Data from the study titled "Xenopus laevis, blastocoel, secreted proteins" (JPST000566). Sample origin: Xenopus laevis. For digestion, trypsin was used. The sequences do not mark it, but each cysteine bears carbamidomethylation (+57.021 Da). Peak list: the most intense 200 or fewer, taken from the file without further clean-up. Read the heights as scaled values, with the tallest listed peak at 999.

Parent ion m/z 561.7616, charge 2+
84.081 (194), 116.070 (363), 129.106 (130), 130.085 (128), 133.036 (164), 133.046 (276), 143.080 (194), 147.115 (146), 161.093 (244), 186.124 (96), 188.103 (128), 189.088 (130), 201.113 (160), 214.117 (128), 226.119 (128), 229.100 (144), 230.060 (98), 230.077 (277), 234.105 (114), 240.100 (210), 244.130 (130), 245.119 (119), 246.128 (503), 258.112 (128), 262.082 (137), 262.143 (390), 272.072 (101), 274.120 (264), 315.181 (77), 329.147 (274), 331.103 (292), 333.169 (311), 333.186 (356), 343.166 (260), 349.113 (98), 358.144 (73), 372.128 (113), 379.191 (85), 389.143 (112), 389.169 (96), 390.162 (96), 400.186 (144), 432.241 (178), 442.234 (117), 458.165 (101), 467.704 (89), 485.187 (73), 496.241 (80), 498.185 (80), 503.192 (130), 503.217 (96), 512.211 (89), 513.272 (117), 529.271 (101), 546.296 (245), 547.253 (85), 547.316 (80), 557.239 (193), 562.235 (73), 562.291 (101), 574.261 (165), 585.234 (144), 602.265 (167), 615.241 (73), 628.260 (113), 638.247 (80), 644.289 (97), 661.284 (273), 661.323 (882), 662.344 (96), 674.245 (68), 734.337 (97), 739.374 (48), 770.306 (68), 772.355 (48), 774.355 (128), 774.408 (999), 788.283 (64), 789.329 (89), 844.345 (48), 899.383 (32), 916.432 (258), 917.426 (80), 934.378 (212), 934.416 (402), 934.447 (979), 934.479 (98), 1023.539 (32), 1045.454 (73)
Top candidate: STCLDNVADK
How sure: very high, 99%
Modifications: only the fixed ones
Chemical formula: C44H75N13O19S
Calculated monoisotopic mass: 1121.5023 Da
Mass error: +5.7 ppm
Bond coverage: 8 of 9
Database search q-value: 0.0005
Observed mass: 1121.509 Da
Fragment annotation: 147.115 [y1], 262.143 [y2], 333.169 [y3], 432.241 [y4], 546.296 [y5], 661.323 [y6], 774.408 [y7], 934.416 [y8], 467.704 [y8(2+)], 189.088 [b2], 349.113 [b3], 129.106 [y1-18], 130.085 [y1-17], 244.130 [y2-18], 245.119 [y2-17], 529.271 [y5-17], 644.289 [y6-17], 379.191 [y7-17(2+)], 916.432 [y8-18], 331.103 [b3-18], 674.245 [b6-17], 772.355 [b7-18], 844.345 [b8-17], 161.093 [a2], 329.147 [DNV internal], 343.166 [LDN internal], 400.186 [DNVA internal], 442.234 [LDNV internal], 503.192 [CLDN internal], 84.081 [immonium K-17], 133.046 [immonium C(cam)], 917.426 [y8-18 isotope]